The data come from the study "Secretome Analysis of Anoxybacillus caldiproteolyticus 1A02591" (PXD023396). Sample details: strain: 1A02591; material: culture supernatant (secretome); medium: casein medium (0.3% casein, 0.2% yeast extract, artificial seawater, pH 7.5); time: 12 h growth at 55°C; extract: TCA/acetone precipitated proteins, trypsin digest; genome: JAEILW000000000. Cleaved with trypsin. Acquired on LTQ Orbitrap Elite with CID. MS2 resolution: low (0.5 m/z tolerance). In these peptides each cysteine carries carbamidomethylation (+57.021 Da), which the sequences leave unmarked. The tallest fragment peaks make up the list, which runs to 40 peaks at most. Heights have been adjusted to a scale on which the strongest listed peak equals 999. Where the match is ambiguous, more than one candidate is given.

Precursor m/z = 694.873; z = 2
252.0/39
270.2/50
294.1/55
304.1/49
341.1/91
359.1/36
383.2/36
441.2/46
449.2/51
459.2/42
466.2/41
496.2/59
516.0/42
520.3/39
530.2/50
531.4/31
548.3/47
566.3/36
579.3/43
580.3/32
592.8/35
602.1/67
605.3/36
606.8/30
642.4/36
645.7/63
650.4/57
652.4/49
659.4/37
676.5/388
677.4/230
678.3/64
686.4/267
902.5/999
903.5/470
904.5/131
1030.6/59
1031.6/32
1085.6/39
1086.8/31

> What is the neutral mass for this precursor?
1387.731 Da; that is (m/z − 1.00728) times 2.

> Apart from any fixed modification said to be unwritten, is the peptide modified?
The answer is no.

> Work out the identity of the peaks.
304.1 = y(2), 605.3 = y(5), 902.5 = y(8), 1030.6 = y(9), 516.0 = y(9)++, 359.1 = b(4), 1085.6 = b(11), 270.2 = b(3)-H2O, 341.1 = b(4)-H2O, 566.3 = b(6)-H2O, 459.2 = a(5), 903.5 = y(8) 13C, 1031.6 = y(9) 13C, 1086.8 = b(11) 13C

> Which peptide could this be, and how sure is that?
VSTAKPSITAEER
ID confidence: 99%

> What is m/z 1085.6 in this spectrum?
The identity of the m/z 1085.6 peak is b(11): the first 11 residues (VSTAKPSITAE), charge 1+.

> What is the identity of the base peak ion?
At m/z 902.5 the ion is y(8), which denotes the last 8 residues (PSITAEER), charge 1+.

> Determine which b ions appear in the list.
b4 and b11.